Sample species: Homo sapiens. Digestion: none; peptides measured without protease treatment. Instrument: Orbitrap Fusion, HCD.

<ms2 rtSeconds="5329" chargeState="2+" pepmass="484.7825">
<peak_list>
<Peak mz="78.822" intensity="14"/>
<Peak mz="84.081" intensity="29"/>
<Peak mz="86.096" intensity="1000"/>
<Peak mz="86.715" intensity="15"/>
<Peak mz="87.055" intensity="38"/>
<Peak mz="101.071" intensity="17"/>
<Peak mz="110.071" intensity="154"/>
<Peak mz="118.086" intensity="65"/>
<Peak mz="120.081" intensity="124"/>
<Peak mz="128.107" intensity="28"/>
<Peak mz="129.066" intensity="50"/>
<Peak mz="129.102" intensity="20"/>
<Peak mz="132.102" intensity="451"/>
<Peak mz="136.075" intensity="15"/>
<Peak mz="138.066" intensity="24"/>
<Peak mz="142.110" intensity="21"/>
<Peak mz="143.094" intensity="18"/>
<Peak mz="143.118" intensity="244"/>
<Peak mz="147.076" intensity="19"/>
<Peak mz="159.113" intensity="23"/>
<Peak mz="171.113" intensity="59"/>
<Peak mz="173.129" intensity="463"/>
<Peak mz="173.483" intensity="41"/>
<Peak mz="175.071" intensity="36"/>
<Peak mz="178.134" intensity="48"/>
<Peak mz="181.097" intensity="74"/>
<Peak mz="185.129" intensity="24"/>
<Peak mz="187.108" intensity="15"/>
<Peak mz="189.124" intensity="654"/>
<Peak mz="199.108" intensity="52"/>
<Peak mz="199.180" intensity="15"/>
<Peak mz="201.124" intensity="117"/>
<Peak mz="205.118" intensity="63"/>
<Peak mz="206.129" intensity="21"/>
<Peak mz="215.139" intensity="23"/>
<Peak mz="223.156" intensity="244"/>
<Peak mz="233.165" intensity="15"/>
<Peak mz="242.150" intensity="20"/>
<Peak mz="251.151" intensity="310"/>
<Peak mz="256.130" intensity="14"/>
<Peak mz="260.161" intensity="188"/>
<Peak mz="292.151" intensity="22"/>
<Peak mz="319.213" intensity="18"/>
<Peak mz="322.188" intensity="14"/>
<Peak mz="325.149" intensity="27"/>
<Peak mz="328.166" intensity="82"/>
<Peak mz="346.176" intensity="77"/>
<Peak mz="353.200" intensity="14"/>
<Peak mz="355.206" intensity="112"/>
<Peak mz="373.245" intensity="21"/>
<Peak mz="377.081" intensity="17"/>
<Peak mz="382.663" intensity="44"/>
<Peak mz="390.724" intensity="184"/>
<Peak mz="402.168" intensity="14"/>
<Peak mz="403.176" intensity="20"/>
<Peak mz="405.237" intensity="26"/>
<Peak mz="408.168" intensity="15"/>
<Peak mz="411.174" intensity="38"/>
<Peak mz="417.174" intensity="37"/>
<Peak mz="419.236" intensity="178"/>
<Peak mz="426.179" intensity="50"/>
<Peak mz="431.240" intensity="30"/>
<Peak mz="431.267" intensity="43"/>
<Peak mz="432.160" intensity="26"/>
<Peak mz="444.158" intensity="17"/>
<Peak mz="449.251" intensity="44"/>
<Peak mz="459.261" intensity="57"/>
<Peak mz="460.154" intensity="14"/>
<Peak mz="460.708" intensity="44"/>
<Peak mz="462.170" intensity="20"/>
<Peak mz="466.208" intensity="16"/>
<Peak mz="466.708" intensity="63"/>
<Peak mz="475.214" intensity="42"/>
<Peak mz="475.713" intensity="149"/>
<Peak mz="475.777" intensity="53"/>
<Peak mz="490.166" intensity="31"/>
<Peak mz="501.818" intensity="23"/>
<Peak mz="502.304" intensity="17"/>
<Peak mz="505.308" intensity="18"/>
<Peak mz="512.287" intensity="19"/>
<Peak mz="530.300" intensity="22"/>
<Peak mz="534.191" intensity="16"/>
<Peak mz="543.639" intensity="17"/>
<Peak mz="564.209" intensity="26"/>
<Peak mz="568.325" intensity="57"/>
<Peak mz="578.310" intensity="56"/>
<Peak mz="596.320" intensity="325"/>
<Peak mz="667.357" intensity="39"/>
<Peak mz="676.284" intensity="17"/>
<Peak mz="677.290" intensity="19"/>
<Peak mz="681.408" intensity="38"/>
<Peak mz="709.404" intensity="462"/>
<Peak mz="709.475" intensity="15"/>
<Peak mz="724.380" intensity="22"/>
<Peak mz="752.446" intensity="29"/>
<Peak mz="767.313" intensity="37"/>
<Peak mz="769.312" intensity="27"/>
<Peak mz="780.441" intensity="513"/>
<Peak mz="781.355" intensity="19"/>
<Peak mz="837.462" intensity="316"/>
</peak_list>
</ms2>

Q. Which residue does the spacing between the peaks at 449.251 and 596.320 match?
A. A gap of 147.069 fits phenylalanine (F), residue mass 147.068.

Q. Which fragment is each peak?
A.
m/z 132.102: y1 +L
m/z 189.124: y2 +G
m/z 260.161: y3 +A
m/z 373.245: y4 +L
m/z 251.151: b2 +HL
m/z 449.251: b4 +PT
m/z 596.320: b5 +F
m/z 709.404: b6 +L
m/z 355.206: b6^2
m/z 780.441: b7 +A
m/z 390.724: b7^2
m/z 837.462: b8 +G
m/z 419.236: b8^2
m/z 171.113: y2-H2O
m/z 242.150: y3-H2O
m/z 431.240: b4-H2O
m/z 578.310: b5-H2O
m/z 223.156: a2
m/z 568.325: a5
m/z 681.408: a6
m/z 752.446: a7
m/z 475.777: precursor-H2O^2
m/z 101.071: AG-CO internal
m/z 129.066: AG internal
m/z 181.097: PT-H2O internal
m/z 185.129: LA internal
m/z 199.108: PT internal
m/z 328.166: PTF-H2O internal
m/z 346.176: PTF internal
m/z 459.261: LPTF internal
m/z 530.300: PTFLA internal
m/z 86.096: imm. L/I
m/z 110.071: imm. H
m/z 120.081: imm. F

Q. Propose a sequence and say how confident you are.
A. HLPTFLAGL
Match probability: 99%

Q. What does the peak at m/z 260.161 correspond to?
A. The peak at m/z 260.161 is the ion y3, which here means the last 3 residues (AGL), charge 1+.

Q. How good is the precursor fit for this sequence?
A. The deviation from the calculated m/z of 484.7818 is +1.4 ppm.

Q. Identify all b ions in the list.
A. b2, b4, b5, b6, b7 and b8.

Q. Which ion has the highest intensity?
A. The signal at m/z 86.096 corresponds to imm. L/I, namely the immonium ion of leucine or isoleucine.